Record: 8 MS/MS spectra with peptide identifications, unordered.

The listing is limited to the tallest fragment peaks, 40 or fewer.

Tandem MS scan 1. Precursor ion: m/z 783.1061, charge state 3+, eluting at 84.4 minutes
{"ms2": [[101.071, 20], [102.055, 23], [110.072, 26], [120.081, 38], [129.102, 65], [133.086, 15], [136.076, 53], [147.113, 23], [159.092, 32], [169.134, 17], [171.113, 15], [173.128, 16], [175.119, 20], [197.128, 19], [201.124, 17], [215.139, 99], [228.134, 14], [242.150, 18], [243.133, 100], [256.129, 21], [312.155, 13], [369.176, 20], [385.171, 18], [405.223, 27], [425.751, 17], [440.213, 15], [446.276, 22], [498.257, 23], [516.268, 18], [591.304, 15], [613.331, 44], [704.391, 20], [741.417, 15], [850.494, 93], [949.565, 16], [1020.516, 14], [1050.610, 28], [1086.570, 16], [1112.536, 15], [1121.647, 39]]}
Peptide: IESSVLELQNLATVPAHVWLK
ID confidence: probable, 90%
Other candidates: n/a
Mods: none | Share of listed intensity explained: 72% | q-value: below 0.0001 | Order taken from the database: I1-E2, S3-V5, L6-L11, P15-V18, W19-L20
Peak annotations:
| m/z | ion |
|---|---|
| 147.113 | y1 |
| 446.276 | y3 |
| 850.494 | y7 |
| 425.751 | y7++ |
| 949.565 | y8 |
| 1050.610 | y9 |
| 1121.647 | y10 |
| 243.133 | b2 |
| 516.268 | b5 |
| 129.102 | y1-H2O |
| 312.155 | b3-H2O |
| 498.257 | b5-H2O |
| 215.139 | a2 |
| 169.134 | int(VP-CO) |
| 173.128 | int(TV-CO) |
| 197.128 | int(VP) |
| 201.124 | int(TV) |
| 228.134 | int(NL) |
| 242.150 | int(LQ) |
| 405.223 | int(VPAH) |
| 591.304 | int(PAHVW) |
| 704.391 | int(PAHVWL) |
| 101.071 | Q immonium |
| 102.055 | E immonium |
| 110.072 | H immonium |
| 159.092 | W immonium |

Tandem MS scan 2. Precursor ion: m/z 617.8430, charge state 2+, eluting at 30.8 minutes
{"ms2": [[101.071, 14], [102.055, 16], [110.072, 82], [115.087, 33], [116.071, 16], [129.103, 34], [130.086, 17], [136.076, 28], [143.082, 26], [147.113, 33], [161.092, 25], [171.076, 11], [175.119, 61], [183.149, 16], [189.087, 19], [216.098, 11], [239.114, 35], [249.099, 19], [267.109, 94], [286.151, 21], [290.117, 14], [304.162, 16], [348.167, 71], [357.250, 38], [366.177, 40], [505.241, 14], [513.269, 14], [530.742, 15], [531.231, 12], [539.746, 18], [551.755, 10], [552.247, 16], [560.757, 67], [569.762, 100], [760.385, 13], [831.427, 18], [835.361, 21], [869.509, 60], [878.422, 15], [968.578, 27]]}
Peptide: HEVPVTSQPIK
ID confidence: probable, 90%
Other candidates: n/a
Mods: none | Share of listed intensity explained: 55% | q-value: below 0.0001 | Order taken from the database: H1-E2, P4-Q8, P9-I10
Peak annotations:
| m/z | ion |
|---|---|
| 147.113 | y1 |
| 357.250 | y3 |
| 869.509 | y8 |
| 968.578 | y9 |
| 267.109 | b2 |
| 366.177 | b3 |
| 129.103 | y1-H2O |
| 130.086 | y1-NH3 |
| 249.099 | b2-H2O |
| 348.167 | b3-H2O |
| 239.114 | a2 |
| 161.092 | int(TS-CO) |
| 171.076 | int(TS-H2O) |
| 189.087 | int(TS) |
| 216.098 | int(SQ) |
| 513.269 | int(PVTSQ) |
| 101.071 | Q immonium |
| 102.055 | E immonium |
| 110.072 | H immonium |

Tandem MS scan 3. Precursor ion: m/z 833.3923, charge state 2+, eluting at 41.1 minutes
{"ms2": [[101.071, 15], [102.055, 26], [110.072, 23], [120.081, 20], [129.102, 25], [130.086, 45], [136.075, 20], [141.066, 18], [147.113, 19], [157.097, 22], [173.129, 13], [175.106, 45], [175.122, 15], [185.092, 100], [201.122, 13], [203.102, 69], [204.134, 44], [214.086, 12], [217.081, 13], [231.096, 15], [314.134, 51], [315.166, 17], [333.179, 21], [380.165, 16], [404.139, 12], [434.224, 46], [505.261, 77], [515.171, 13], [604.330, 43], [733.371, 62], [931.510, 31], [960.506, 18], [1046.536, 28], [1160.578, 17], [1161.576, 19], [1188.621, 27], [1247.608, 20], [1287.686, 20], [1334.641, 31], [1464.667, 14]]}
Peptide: TTESSNDVVEVATEGK
ID confidence: confident, 99%
Other candidates: n/a
Mods: none | Share of listed intensity explained: 76% | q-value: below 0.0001 | Order taken from the database: none
Peak annotations:
| m/z | ion |
|---|---|
| 147.113 | y1 |
| 204.134 | y2 |
| 333.179 | y3 |
| 434.224 | y4 |
| 505.261 | y5 |
| 604.330 | y6 |
| 733.371 | y7 |
| 931.510 | y9 |
| 1046.536 | y10 |
| 1160.578 | y11 |
| 1247.608 | y12 |
| 1334.641 | y13 |
| 203.102 | b2 |
| 129.102 | y1-H2O |
| 130.086 | y1-NH3 |
| 315.166 | y3-H2O |
| 185.092 | b2-H2O |
| 314.134 | b3-H2O |
| 175.106 | a2 |
| 217.081 | int(ES) |
| 231.096 | int(TE) |
| 404.139 | int(SSND) |
| 102.055 | E immonium |
| 1161.576 | y11 isotope |

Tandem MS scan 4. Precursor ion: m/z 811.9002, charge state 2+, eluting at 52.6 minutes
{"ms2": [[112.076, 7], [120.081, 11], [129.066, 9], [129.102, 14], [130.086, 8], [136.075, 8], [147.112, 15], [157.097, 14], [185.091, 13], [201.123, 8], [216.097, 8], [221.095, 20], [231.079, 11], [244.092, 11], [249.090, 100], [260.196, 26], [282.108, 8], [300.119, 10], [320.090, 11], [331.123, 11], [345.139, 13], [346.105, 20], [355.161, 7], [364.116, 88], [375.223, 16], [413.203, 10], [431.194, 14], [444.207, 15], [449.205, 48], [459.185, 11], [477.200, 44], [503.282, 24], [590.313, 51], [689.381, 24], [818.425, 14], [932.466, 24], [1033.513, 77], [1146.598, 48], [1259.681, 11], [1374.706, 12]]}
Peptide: M[+15.9949]TDIITNEVSGADLK
ID confidence: confident, 99%
Other candidates: n/a
Mods: oxidation on M1 | Share of listed intensity explained: 90% | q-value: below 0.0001 | Order taken from the database: M1-T2, G11-A12
Peak annotations:
| m/z | ion |
|---|---|
| 147.112 | y1 |
| 260.196 | y2 |
| 375.223 | y3 |
| 503.282 | y5 |
| 590.313 | y6 |
| 689.381 | y7 |
| 818.425 | y8 |
| 932.466 | y9 |
| 1033.513 | y10 |
| 1146.598 | y11 |
| 1259.681 | y12 |
| 1374.706 | y13 |
| 249.090 | b2 |
| 364.116 | b3 |
| 477.200 | b4 |
| 129.102 | y1-H2O |
| 130.086 | y1-NH3 |
| 185.091 | b2-CH4SO |
| 231.079 | b2-H2O |
| 300.119 | b3-CH4SO |
| 346.105 | b3-H2O |
| 413.203 | b4-CH4SO |
| 459.185 | b4-H2O |
| 221.095 | a2 |
| 449.205 | a4 |
| 129.066 | int(GA) |
| 216.097 | int(TN) |
| 244.092 | int(NE) |
| 331.123 | int(SGAD) |
| 345.139 | int(TNE) |
| 444.207 | int(TNEV) |

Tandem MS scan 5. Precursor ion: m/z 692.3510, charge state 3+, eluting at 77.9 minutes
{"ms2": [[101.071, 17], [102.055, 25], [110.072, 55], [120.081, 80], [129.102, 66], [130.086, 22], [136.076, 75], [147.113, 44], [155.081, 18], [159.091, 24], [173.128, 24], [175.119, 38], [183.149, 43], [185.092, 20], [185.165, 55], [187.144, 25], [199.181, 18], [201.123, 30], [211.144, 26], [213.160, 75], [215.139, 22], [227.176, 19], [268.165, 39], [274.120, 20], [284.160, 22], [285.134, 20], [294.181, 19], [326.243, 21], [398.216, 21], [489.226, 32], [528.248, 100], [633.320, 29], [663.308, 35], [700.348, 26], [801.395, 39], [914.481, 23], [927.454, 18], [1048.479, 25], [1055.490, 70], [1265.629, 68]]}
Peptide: VGPQHQAGSDALLTGMAFFK
ID confidence: probable, 90%
Other candidates: n/a
Mods: none | Share of listed intensity explained: 31% | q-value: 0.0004 | Order taken from the database: V1-D10, G15-F18
Peak annotations:
| m/z | ion |
|---|---|
| 147.113 | y1 |
| 294.181 | y2 |
| 700.348 | y6 |
| 801.395 | y7 |
| 914.481 | y8 |
| 489.226 | b10++ |
| 1048.479 | b11 |
| 130.086 | y1-NH3 |
| 129.102 | a2 |
| 101.071 | Q immonium |
| 110.072 | H immonium |
| 120.081 | F immonium |

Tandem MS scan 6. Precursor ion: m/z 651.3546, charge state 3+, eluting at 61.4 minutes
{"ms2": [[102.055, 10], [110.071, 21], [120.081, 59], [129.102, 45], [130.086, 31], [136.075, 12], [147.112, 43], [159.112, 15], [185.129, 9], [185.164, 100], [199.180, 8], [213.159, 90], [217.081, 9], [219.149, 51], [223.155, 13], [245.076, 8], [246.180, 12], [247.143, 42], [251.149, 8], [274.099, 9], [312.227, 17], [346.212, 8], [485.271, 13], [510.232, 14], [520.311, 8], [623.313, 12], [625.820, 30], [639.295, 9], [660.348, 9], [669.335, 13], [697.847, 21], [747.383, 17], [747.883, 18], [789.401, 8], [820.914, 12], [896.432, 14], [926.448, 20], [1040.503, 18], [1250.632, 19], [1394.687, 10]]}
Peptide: IVVFVGSPINHEEGDLVK
ID confidence: confident, 99%
Other candidates: n/a
Mods: none | Share of listed intensity explained: 82% | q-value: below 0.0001 | Order taken from the database: I1-V2, P8-I9, E13-L16
Peak annotations:
| m/z | ion |
|---|---|
| 147.112 | y1 |
| 246.180 | y2 |
| 660.348 | y6 |
| 789.401 | y7 |
| 926.448 | y8 |
| 1040.503 | y9 |
| 1250.632 | y11 |
| 625.820 | y11++ |
| 669.335 | y12++ |
| 1394.687 | y13 |
| 697.847 | y13++ |
| 747.383 | y14++ |
| 820.914 | y15++ |
| 213.159 | b2 |
| 312.227 | b3 |
| 129.102 | y1-H2O |
| 130.086 | y1-NH3 |
| 185.164 | a2 |
| 219.149 | int(VF-CO) |
| 247.143 | int(VF) |
| 346.212 | int(VVF) |
| 102.055 | E immonium |
| 110.071 | H immonium |
| 120.081 | F immonium |
| 747.883 | y14++ isotope |

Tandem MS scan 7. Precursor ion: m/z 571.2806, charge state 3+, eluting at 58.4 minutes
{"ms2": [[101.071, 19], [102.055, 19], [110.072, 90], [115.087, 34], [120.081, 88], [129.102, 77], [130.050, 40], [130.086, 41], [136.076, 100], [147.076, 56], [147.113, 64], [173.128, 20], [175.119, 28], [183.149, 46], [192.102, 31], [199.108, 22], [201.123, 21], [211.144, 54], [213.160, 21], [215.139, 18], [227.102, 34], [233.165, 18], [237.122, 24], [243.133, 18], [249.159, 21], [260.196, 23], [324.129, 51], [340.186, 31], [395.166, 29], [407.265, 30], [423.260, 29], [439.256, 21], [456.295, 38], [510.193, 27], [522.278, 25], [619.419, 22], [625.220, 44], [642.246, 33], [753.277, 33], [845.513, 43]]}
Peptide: DAHADDQNPELVFLK
ID confidence: confident, 99%
Other candidates: n/a
Mods: none | Share of listed intensity explained: 60% | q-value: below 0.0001 | Order taken from the database: D1-H3, P9-E10, L11-V12
Peak annotations:
| m/z | ion |
|---|---|
| 147.113 | y1 |
| 260.196 | y2 |
| 407.265 | y3 |
| 619.419 | y5 |
| 845.513 | y7 |
| 423.260 | y7++ |
| 324.129 | b3 |
| 395.166 | b4 |
| 510.193 | b5 |
| 625.220 | b6 |
| 753.277 | b7 |
| 129.102 | y1-H2O |
| 130.086 | y1-NH3 |
| 199.108 | int(PE-CO) |
| 213.160 | int(LV) |
| 215.139 | int(EL-CO) |
| 227.102 | int(PE) |
| 243.133 | int(EL) |
| 340.186 | int(PEL) |
| 439.256 | int(PELV) |
| 101.071 | Q immonium |
| 102.055 | E immonium |
| 110.072 | H immonium |
| 120.081 | F immonium |

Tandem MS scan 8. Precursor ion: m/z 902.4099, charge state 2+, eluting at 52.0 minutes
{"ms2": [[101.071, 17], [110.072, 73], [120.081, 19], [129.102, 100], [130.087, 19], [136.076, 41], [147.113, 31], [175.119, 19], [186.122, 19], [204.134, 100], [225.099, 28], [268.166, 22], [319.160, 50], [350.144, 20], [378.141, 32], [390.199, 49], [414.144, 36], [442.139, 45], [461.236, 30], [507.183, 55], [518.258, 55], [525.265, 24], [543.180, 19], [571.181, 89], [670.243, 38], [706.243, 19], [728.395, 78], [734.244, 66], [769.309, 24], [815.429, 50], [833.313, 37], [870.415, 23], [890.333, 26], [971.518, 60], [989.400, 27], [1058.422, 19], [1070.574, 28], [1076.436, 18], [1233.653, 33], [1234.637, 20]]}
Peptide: [+42.0106]-M[+15.9949]DHEYVGVSPLGAADGK
ID confidence: probable, 85%
Other candidates: n/a
Mods: acetylation on the N-terminus and oxidation on M1 | Share of listed intensity explained: 88% | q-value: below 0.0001 | Order taken from the database: M1-H3, P10-L11
Peak annotations:
| m/z | ion |
|---|---|
| 147.113 | y1 |
| 204.134 | y2 |
| 319.160 | y3 |
| 390.199 | y4 |
| 461.236 | y5 |
| 518.258 | y6 |
| 728.395 | y8 |
| 815.429 | y9 |
| 971.518 | y11 |
| 1070.574 | y12 |
| 1233.653 | y13 |
| 442.139 | b3 |
| 571.181 | b4 |
| 734.244 | b5 |
| 833.313 | b6 |
| 890.333 | b7 |
| 989.400 | b8 |
| 1076.436 | b9 |
| 129.102 | y1-H2O |
| 130.087 | y1-NH3 |
| 186.122 | y2-H2O |
| 378.141 | b3-CH4SO |
| 507.183 | b4-CH4SO |
| 670.243 | b5-CH4SO |
| 1058.422 | b9-H2O |
| 414.144 | a3 |
| 870.415 | parent-CH4SO++ |
| 268.166 | int(PLG) |
| 525.265 | int(PLGAAD) |
| 110.072 | H immonium |
| 136.076 | Y immonium |

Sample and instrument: Organism: Drosophila melanogaster. The proteins underwent trypsin digestion. Instrument: Q Exactive; fragmentation: HCD.